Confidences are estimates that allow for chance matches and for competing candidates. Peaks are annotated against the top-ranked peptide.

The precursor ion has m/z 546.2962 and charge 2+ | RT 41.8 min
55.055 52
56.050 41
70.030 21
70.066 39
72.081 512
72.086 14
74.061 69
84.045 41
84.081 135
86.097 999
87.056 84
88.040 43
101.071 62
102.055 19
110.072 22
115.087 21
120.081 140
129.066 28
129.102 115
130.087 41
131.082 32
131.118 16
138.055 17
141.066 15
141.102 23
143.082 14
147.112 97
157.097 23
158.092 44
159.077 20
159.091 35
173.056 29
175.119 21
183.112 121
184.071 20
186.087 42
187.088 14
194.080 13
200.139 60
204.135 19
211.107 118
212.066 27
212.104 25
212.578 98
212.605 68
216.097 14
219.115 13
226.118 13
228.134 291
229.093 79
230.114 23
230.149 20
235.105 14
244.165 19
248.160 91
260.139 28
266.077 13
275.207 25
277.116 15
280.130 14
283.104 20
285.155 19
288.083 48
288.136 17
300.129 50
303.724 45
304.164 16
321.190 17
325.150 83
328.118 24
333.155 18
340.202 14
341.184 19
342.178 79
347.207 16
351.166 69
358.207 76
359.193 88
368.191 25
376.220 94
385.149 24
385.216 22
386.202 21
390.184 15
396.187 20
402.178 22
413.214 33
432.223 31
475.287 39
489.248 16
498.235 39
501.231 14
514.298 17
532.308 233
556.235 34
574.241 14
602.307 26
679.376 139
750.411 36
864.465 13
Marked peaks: 147.112 y1 +K, 248.160 y2 +T, 376.220 y3 +Q, 475.287 y4 +V, 532.308 y5 +G, 679.376 y6 +F, 750.411 y7 +A, 864.465 y8 +N, 228.134 b2 +LN, 342.178 b3 +N, 413.214 b4 +A, 129.102 y1-H2O, 130.087 y1-NH3, 230.149 y2-H2O, 358.207 y3-H2O, 359.193 y3-NH3, 514.298 y5-H2O, 211.107 b2-NH3, 325.150 b3-NH3, 396.187 b4-NH3, 200.139 a2, 385.216 a4, 157.097 internal GV, 158.092 internal NA-CO, 186.087 internal NA, 212.104 internal QT-H2O, 219.115 internal AF, 229.093 internal NN, 230.114 internal QT, 285.155 internal GVQ, 300.129 internal NNA, 304.164 internal FGV, 333.155 internal NAF, 386.202 internal GVQT, 432.223 internal FGVQ, 72.081 imm. V, 74.061 imm. T, 84.045 imm. Q-NH3, 84.081 imm. K-NH3, 86.097 imm. L/I, 87.056 imm. N, 101.071 imm. Q, 120.081 imm. F, 187.088 internal NA M+1
Assignment: LNNAFGVQTK (prob. 0.99)
Mods: none
Elemental formula: C48H78N14O15
Error: +0.7 ppm
Bonds covered: 8 of 9
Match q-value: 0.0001
Source protein: Glucan-binding domain (YG repeat) (R53137_KAKDMLNK_00481, A0ABM9MR43)
Taxon: Fructobacillus tropaeoli
Residues whose order the peaks leave open: L1-N2

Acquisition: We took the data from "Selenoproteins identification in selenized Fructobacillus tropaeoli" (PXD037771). This sample is of Fructobacillus tropaeoli origin. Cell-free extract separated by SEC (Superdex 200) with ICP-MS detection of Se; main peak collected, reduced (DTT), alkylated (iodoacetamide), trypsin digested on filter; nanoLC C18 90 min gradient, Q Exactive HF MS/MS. Conditions of this sample: strain: CRL 2034; material: cell-free extract; medium: MRSf; time: 24 h growth; extract: size-exclusion chromatography selenium peak fraction, trypsin digest. The proteins were cleaved with trypsin. Run on Q Exactive HF, fragmented with HCD.